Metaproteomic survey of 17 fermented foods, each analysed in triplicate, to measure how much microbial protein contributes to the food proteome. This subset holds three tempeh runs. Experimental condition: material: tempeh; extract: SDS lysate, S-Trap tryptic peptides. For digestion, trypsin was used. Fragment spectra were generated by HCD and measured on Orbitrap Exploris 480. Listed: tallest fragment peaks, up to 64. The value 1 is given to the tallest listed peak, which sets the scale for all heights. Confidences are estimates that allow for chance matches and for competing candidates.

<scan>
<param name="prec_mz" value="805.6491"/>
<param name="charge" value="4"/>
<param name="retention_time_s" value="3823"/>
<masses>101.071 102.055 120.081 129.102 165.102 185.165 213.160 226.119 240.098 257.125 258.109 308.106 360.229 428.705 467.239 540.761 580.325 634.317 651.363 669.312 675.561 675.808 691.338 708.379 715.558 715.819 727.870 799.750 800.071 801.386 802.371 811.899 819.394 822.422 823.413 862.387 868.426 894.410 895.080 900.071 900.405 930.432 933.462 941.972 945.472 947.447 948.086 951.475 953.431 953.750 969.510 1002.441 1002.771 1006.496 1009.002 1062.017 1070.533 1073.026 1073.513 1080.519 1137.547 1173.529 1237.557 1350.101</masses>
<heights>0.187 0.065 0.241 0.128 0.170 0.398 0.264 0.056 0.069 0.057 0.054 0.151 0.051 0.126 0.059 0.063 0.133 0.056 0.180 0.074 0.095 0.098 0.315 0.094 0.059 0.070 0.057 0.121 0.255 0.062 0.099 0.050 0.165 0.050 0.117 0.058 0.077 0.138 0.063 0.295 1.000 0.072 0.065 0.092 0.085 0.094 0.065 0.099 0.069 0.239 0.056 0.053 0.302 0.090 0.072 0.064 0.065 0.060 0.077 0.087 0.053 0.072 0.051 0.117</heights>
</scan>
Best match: RFYLAGN(+0.98)QEQEFLKYQQQQQGGSQSQK
Assignment confidence: probable, 85%
Next best: RFYLAGNQ(+0.98)EQEFLKYQQQQQGGSQSQK (unlikely, 15%)
The peaks do not settle the modification site.
Theoretical neutral mass: 3218.5381 Da
Precursor mass error: +9.1 ppm
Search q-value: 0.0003
Neutral mass: 3218.567 Da
Order not fixed by the main ion series: R1-Y3, K14-Q16, G22-K27
Fragment matches (top candidate):
101.071  immonium Q
102.055  immonium E
120.081  immonium F
129.102  y1-18
467.239  b3
540.761  b9^2
580.325  b4
634.317  y6
651.363  b5
669.312  b11^2
691.338  y7
708.379  b6
801.386  prec-17^4
802.371  y8-17
811.899  y14^2
819.394  y8
823.413  b7
868.426  y15^2
930.432  y9-17
933.462  b8-18
941.972  y16^2
947.447  y9
951.475  b8
1006.496  y17^2
1009.002  b16^2
1062.017  y18-17^2
1070.533  y18^2
1073.026  b17^2
1080.519  b9